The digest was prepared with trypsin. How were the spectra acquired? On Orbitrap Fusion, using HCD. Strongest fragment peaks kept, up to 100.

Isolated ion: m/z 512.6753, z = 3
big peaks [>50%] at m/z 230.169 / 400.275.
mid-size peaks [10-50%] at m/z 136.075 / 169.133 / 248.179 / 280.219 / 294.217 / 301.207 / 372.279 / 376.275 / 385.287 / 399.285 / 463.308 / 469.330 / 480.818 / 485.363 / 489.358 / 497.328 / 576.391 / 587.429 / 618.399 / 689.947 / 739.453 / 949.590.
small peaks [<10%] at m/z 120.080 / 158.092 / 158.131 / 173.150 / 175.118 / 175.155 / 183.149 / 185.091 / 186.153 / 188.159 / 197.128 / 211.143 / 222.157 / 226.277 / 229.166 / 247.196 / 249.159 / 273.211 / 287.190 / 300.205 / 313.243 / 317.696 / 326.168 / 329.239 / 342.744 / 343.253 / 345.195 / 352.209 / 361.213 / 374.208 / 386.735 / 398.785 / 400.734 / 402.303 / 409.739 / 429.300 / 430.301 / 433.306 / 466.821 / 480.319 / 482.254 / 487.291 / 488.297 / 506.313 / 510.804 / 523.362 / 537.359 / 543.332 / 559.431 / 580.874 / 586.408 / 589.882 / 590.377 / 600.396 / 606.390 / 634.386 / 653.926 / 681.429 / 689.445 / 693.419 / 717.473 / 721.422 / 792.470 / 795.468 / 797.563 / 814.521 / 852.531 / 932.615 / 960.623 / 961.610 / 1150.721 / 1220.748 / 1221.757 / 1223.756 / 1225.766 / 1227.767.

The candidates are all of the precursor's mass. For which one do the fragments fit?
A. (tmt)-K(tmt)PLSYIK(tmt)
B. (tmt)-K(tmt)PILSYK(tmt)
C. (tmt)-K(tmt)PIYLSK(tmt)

Option C, (tmt)-K(tmt)PIYLSK(tmt). Matched b and y ions: 11 for A, 10 for B and 15 for C.

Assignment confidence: 99%
Explained peaks: intact tag (230.169) | y6 (949.590) | y1 (376.275) | y2 (463.308) | y4 (739.453) | b3++ (399.285) | b1++ (294.217) | y3 (576.391) | Imm-Y (136.075) | b4++ (480.818) | b1 (587.429) | b2++ (342.744) | b5++ (537.359) | int. PIY (374.208) | y5 (852.531) | a1 (559.431) | b4 (960.623) | b6++ (580.874) | b3 (797.563) | int. PIYL (487.291)